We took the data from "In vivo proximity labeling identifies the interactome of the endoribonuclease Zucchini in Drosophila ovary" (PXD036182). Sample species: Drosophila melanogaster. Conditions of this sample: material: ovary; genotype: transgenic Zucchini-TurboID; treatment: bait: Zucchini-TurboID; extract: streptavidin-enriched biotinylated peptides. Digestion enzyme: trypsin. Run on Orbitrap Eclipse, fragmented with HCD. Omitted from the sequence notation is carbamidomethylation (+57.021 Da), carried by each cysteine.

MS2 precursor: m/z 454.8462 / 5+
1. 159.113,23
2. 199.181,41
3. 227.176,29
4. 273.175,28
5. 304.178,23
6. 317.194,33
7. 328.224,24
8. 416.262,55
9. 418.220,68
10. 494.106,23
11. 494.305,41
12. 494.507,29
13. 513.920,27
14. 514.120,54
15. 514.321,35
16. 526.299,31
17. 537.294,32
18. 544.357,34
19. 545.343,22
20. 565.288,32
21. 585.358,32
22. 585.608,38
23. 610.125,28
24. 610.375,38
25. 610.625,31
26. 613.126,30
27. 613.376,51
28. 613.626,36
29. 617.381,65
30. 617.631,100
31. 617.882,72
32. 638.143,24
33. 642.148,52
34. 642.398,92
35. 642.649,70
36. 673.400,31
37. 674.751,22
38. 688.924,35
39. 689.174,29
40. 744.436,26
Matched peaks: 304.178 b2, 317.194 y3, 416.262 y4, 418.220 b3, 526.299 y14^3, 537.294 a4, 544.357 y5, 565.288 b4, 673.400 y6, 744.436 y7
Shortlist:
1. RFNFETGRIELYAEKVAAR - 99%
Mass error: -0.9 ppm; Intensity explained: 23%; Order taken from the database: R1-F2, T6-Y12, A17-R19